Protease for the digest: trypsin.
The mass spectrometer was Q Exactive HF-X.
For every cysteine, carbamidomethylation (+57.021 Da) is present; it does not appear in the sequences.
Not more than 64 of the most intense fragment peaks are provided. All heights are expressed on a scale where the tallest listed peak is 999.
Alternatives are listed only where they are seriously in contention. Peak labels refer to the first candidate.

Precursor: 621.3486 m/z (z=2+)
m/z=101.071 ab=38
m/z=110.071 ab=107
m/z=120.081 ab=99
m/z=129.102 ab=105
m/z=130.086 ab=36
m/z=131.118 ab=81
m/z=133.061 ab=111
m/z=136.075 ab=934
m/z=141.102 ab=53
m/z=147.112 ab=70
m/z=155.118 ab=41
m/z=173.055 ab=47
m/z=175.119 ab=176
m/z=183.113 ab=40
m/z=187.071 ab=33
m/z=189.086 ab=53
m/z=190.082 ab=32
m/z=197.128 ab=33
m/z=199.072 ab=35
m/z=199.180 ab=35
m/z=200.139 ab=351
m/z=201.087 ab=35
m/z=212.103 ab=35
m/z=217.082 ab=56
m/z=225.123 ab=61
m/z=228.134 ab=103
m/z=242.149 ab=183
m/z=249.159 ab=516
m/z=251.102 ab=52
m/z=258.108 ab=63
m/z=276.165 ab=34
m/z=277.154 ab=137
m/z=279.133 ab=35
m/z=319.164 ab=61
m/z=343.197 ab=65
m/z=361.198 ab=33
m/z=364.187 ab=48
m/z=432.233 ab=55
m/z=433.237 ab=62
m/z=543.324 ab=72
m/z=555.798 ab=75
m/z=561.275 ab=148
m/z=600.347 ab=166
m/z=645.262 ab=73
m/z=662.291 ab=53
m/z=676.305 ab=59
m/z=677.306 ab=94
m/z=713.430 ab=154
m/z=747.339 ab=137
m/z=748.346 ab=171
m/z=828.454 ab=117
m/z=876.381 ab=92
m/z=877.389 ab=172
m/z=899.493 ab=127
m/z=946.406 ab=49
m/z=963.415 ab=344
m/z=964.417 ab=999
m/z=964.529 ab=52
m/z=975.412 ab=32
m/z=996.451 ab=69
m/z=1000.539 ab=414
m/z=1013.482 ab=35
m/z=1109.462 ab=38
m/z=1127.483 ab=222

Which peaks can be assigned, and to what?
{"y1 +R": 175.119, "y2 +T": 276.165, "y5 +PVA": 543.324, "y6 +G": 600.347, "y7 +L": 713.430, "y8 +D": 828.454, "y9 +A": 899.493, "y10 +T": 1000.539, "b2 +IQ": 242.149, "b3 +T": 343.197, "y11-H2O++": 555.798, "b2-NH3": 225.123, "imm(Q)": 101.071}

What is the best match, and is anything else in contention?
IQTADLGPVATR
Confidence: high
Could also be: n/a
Likely interfering peptide: IYSEADEAWR, charge 2, m/z 620.29; its peaks: b2 277.154, y2 361.198, b3 364.187, y3 432.233, y4 561.275, y5 676.305, y6 747.339, y7 876.381, y8 963.415